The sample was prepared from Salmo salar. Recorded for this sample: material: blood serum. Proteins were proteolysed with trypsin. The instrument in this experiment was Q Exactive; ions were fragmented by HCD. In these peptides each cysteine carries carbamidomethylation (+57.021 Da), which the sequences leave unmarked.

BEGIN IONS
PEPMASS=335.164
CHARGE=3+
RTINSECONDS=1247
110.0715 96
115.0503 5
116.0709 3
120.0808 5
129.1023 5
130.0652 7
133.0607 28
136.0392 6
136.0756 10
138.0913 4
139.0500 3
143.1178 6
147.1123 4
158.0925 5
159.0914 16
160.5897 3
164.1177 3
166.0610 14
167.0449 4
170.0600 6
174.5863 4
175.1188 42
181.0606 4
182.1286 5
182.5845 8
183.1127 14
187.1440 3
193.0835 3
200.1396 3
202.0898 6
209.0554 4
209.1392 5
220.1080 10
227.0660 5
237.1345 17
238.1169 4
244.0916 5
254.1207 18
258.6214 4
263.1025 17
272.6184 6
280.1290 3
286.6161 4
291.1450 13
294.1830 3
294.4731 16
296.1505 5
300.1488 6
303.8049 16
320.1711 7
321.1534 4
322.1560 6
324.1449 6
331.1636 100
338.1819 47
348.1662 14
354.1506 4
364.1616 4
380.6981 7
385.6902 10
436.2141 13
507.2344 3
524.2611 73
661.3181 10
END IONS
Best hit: DQVHWYR (firm, 99%)
Chemical formula: C46H62N14O12 | Calculated monoisotopic mass: 1002.4672 Da | Residues the ladder does not order: D1-Q2
Matched peaks:
| m/z | ion |
|---|---|
| 110.07 | immonium H |
| 136.08 | immonium Y |
| 158.09 | y1-NH3 |
| 159.09 | immonium W |
| 175.12 | y1 |
| 209.14 | int(VH-CO) |
| 227.07 | b2-NH3 |
| 237.13 | int(VH) |
| 244.09 | b2 |
| 254.12 | y3-NH3 2+ |
| 296.15 | int(HW-CO) |
| 320.17 | y2-H2O |
| 321.15 | y2-NH3 |
| 324.14 | int(HW) |
| 331.16 | y4 2+ |
| 338.18 | y2 |
| 380.70 | y5 2+ |
| 436.21 | y6-NH3 2+ |
| 507.23 | y3-NH3 |
| 524.26 | y3 |
| 661.32 | y4 |